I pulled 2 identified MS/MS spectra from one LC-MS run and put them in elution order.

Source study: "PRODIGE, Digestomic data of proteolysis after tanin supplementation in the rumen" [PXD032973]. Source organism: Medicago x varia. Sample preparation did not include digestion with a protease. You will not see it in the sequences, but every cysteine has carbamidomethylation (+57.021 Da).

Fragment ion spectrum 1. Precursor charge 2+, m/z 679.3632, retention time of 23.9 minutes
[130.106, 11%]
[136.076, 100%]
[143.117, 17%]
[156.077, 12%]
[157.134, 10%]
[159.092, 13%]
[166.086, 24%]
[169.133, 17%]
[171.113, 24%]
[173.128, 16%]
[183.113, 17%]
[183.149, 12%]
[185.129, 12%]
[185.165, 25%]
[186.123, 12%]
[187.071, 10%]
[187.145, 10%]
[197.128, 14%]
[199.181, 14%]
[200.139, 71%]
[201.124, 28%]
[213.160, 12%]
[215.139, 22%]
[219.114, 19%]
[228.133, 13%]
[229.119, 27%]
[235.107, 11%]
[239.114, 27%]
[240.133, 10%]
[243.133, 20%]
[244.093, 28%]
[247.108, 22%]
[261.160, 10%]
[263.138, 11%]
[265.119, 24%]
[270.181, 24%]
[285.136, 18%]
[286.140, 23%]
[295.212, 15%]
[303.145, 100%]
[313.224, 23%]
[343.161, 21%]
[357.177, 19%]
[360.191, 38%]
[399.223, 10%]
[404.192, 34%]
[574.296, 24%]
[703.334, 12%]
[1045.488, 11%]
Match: AKIENVEGLTHF [probable, 90%]
Interpreted peaks: 303.145 -> y2, 200.139 -> b2, 404.192 -> y3, 166.086 -> y1, 574.296 -> y5, 313.224 -> b3, 286.140 -> int(VEG), 343.161 -> int(ENV), 357.177 -> int(IEN), 285.136 -> y2-18, 183.113 -> b2-17, 295.212 -> b3-18, 703.334 -> y6, 1045.488 -> y9, 399.223 -> int(VEGL)

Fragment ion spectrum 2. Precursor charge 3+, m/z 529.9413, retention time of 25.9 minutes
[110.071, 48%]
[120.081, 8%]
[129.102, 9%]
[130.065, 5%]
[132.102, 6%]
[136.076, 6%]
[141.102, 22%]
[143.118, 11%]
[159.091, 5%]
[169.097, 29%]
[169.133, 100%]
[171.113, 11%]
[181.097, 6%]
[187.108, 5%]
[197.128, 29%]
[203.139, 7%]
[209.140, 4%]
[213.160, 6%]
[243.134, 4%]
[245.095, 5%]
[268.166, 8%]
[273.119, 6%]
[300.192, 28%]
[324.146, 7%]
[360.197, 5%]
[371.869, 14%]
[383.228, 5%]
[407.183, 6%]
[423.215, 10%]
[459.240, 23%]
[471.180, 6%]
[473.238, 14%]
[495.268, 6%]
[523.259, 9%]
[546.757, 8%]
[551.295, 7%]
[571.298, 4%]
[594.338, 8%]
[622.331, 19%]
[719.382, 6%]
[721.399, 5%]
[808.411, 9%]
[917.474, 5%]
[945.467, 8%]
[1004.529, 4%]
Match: PVASGGIHVWHM[+15.9949]PAL [secure, 99%]
Interpreted peaks: 169.133 -> a2, 110.071 -> imm(H), 197.128 -> b2, 169.097 -> int(PA), 300.192 -> y3, 141.102 -> int(PA-28), 171.113 -> int(VA), 143.118 -> int(VA-28), 423.215 -> int(HVW), 268.166 -> b3, 324.146 -> int(WH), 203.139 -> y2, 471.180 -> int(WHM[+15.9949]), 132.102 -> y1, 719.382 -> b8, 273.119 -> int(ASGG), 383.228 -> y4-64, 360.197 -> b8^2, 245.095 -> int(M[+15.9949]P), 159.091 -> imm(W), 1004.529 -> b10, 571.298 -> b11^2